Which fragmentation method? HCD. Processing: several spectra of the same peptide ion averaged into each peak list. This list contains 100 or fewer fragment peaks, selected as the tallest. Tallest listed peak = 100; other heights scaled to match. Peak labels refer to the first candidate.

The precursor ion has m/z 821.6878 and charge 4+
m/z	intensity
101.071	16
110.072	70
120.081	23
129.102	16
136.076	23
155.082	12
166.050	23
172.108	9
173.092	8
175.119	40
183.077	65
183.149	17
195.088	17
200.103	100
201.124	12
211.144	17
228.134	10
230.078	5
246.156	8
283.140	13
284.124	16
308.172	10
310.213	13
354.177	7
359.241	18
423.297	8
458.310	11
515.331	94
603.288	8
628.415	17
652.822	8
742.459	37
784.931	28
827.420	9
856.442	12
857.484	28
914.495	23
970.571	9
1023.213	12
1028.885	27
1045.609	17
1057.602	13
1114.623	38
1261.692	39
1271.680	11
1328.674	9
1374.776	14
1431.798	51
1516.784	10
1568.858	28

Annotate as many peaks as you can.
175.119 = y1 +R; 246.156 = y2 +A; 359.241 = y3 +L; 458.310 = y4 +V; 515.331 = y5 +G; 628.415 = y6 +L; 742.459 = y7 +N; 857.484 = y8 +D; 970.571 = y9 +L; 1057.602 = y10 +S; 1114.623 = y11 +G; 1261.692 = y12 +F; 1374.776 = y13 +L; 1431.798 = y14 +G; 1568.858 = y15 +H; 784.931 = y15^2; 1045.609 = y20^2; 1028.885 = y29^3; 200.103 = b2 +AQ; 1328.674 = b25^2; 183.077 = b2-17; 283.140 = b3-18; 284.124 = b3-17; 354.177 = b4-18; 172.108 = a2; 155.082 = int TA-18; 173.092 = int TA; 183.149 = int PI-28; 195.088 = int HG; 201.124 = int SL; 211.144 = int PI; 228.134 = int NL; 230.078 = int DN; 308.172 = int HGL; 310.213 = int PIV; 423.297 = int PIVL; 101.071 = Imm-Q; 110.072 = Imm-H; 120.081 = Imm-F

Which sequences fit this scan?
AQTAQNQHNNSPIVLVHGLFGSLDNLGVLAR
Confidence in the match: 99%

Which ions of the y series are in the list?
y1, y2, y3, y4, y5, y6, y7, y8, y9, y10, y11, y12, y13, y14, y15, y20 and y29.